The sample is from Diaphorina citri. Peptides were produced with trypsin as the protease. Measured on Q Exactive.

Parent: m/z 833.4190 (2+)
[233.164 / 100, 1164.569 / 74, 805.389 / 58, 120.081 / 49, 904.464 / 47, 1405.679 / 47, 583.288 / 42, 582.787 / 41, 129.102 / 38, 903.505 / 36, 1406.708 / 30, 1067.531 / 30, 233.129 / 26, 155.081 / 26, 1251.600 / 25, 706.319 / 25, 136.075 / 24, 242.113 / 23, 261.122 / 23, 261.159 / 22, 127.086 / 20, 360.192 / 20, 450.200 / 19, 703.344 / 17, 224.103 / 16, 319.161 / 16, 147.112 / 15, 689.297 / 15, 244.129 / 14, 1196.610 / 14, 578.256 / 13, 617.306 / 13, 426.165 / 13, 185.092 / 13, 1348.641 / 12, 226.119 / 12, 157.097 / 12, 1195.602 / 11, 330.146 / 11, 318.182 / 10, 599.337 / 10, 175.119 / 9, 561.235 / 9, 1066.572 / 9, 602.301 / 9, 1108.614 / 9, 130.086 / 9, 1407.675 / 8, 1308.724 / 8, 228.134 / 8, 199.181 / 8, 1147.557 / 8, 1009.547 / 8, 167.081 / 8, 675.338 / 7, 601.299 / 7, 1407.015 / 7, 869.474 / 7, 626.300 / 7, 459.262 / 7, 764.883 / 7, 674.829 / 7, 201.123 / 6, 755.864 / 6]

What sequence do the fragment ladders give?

Given a precursor m/z of 833.4190 and a charge of 2+, the neutral mass equals 1664.823 Da.

With water plus a proton (19.018) as the starting point, the y ladder from the C-terminus reads:
y1 147.112: +128.094 = K
y3 319.161: +172.049 = a gap that could be D + G
y4 450.200: +131.039 = M
y5 578.256: +128.056 = Q
y6 706.319: +128.063 = Q
y7 805.389: +99.070 = V
y8 904.464: +99.075 = V
y9 1067.531: +163.067 = Y
y10 1164.569: +97.038 = P
y11 1251.600: +87.031 = S
y12 1348.641: +97.041 = P
y13 1405.679: +57.038 = G
How far from the last y ion to MH+? 260.15 = a gap that could be F + L/I

b series, reading in from the N-terminus, initial value a proton (1.007):
b2 261.159: +260.152 = a gap that could be F + L/I
b3 318.182: +57.023 = G

Combined: <gap 260.152>GPSPYVVQQM<gap 172.049>K. These steps give only the mass of each gap.

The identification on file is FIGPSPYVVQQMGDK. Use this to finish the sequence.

FI accounts for the 260.152 gap (calc. 260.152).
GD accounts for the 172.049 gap (calc. 172.048).
Total: 1664.823 Da calculated, 1664.823 Da from the precursor.

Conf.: confident
Fragment assignments:
- 147.112: y_1
- 319.161: y_3
- 450.200: y_4
- 578.256: y_5
- 706.319: y_6
- 805.389: y_7
- 904.464: y_8
- 1067.531: y_9
- 1164.569: y_10
- 582.787: y_10^2
- 1251.600: y_11
- 626.300: y_11^2
- 1348.641: y_12
- 674.829: y_12^2
- 1405.679: y_13
- 703.344: y_13^2
- 261.159: b_2
- 318.182: b_3
- 129.102: y_1-18
- 130.086: y_1-17
- 244.129: y_2-18
- 561.235: y_5-17
- 689.297: y_6-17
- 1147.557: y_10-17
- 617.306: y_11-18^2
- 233.164: a_2
- 127.086: internal GP-28
- 155.081: internal GP
- 157.097: internal PS-28
- 167.081: internal PS-18
- 185.092: internal PS
- 224.103: internal GPS-18
- 228.134: internal VQ
- 233.129: internal PY-28
- 242.113: internal GPS
- 261.122: internal PY
- 360.192: internal PYV
- 459.262: internal PYVV
- 120.081: immonium F
- 136.075: immonium Y
- 583.288: y_10^2 M+1